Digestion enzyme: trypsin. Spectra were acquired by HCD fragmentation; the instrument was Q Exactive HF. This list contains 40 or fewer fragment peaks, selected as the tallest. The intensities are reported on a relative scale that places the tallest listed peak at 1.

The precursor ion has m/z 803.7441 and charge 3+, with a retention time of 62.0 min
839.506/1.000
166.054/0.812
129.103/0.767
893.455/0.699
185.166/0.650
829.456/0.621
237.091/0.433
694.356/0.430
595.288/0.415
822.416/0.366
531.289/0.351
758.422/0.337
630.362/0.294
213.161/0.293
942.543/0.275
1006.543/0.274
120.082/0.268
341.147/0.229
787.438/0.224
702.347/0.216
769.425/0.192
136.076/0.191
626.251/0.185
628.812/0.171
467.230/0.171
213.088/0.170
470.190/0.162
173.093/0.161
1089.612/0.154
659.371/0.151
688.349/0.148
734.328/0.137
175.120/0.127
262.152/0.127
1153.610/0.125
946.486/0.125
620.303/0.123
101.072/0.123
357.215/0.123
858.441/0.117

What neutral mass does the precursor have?
Computed: 2408.210 Da. Method: (m/z − 1.00728) × 3.

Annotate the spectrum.
- 893.46: y8
- 829.46: y8-CH4SO
- 694.36: y6
- 595.29: y5
- 822.42: y7
- 531.29: y5-CH4SO
- 758.42: y7-CH4SO
- 630.36: y6-CH4SO
- 942.54: y9-CH4SO
- 1006.54: y9
- 120.08: immonium F
- 341.15: int QPD
- 787.44: b7
- 702.35: b12++
- 769.43: b7-H2O
- 628.81: b11++
- 470.19: int PDQE
- 1089.61: y10-CH4SO
- 659.37: b6
- 175.12: y1
- 262.15: y2
- 1153.61: y10
- 620.30: b11-NH3++
- 101.07: immonium Q
- 357.22: b3
- 858.44: b15++

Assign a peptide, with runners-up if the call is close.
- KLDSSKQPDQEFLAQVSM[Oxidation]VSR | secure

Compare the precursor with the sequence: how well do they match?
The calculated m/z is 803.7408, so the error is +4.1 ppm.

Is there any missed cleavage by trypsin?
n = 2; after K1 and K6.

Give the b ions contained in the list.
b3, b6, b7, b11, b12 and b15.